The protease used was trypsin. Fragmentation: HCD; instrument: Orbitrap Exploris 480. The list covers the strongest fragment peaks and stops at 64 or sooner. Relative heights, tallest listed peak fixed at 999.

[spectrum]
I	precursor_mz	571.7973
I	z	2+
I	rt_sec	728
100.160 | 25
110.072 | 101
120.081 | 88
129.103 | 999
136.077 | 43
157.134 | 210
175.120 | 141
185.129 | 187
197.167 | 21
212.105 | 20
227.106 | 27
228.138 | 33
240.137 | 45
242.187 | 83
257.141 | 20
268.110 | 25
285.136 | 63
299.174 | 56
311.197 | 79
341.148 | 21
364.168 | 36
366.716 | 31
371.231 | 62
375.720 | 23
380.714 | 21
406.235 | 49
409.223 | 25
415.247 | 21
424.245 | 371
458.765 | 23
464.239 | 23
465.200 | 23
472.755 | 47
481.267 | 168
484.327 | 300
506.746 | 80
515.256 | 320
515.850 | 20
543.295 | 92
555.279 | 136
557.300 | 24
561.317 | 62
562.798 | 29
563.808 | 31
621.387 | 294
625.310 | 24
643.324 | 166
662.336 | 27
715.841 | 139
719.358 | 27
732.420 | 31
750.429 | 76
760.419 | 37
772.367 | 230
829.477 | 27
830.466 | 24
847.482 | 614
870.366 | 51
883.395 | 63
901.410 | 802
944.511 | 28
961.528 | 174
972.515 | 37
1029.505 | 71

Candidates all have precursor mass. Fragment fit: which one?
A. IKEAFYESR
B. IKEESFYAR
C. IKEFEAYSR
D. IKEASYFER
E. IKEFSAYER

IKEESFYAR, choice B.

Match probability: 99%
Peak labels:
120.08,imm F
136.08,imm Y
175.12,y1
242.19,b2
371.23,b3
409.22,y3
506.75,y8-NH3++
515.26,y8++
562.80,parent-H2O++
625.31,y5-H2O
643.32,y5
772.37,y6
883.40,y7-H2O
901.41,y7
1029.51,y8